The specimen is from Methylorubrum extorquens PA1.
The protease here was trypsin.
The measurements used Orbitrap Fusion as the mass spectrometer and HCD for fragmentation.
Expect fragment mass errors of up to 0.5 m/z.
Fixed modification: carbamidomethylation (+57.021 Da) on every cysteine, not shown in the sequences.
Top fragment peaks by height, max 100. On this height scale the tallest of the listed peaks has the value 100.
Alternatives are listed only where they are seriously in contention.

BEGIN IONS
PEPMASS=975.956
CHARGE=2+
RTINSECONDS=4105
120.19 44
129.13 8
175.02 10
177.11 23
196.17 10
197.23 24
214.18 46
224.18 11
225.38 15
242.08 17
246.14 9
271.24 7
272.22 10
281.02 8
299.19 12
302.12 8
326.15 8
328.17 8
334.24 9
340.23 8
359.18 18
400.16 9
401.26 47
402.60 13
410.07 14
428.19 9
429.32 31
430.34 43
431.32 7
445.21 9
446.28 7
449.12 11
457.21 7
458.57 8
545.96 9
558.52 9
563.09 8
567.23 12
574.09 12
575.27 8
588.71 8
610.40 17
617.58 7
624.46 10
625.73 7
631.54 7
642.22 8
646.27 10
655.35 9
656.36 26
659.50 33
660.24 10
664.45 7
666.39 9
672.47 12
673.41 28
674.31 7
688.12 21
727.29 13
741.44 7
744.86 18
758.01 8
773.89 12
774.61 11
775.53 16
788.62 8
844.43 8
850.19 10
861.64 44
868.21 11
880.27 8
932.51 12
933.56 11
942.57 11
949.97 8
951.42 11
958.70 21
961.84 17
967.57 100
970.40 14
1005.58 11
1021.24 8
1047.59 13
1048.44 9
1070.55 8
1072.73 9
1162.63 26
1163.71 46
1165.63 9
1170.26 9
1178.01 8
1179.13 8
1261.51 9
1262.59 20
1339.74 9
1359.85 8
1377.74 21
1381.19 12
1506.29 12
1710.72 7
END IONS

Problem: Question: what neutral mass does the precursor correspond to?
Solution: 1949.897 Da, which is the difference m/z − 1.00728 multiplied by 2.

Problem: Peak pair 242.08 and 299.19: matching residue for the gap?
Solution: For a gap of 57.11, the match is glycine (G), with residue mass 57.02.

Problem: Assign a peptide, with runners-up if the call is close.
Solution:
#1 QLGFEDVDDASDGTAALAR - near certain, 99%

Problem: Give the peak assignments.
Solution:
214.18 a2
120.19 Imm-F
861.64 y9
430.34 y4
659.50 y7
429.32 b4-NH3
673.41 b6-NH3
1162.63 y12
359.18 y3
242.08 b2
225.38 b2-NH3
1047.59 y11
672.47 b6-H2O
932.51 y10
299.19 b3
774.61 y8
224.18 b2-H2O
175.02 y1
246.14 y2
1261.51 y13
428.19 b4-H2O
558.52 b5-NH3
1048.44 y11 13C
844.43 y9-NH3
1359.85 y14-NH3
631.54 y13^2
674.31 b6-NH3 13C
271.24 a3

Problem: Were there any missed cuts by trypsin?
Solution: It has none.

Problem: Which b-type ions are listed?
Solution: b2 and b3.

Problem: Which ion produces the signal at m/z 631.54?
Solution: It is y13^2 at m/z 631.54: the last 13 residues (VDDASDGTAALAR), charge 2+.

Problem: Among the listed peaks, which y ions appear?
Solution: y1, y2, y3, y4, y7, y8, y9, y10, y11, y12 and y13.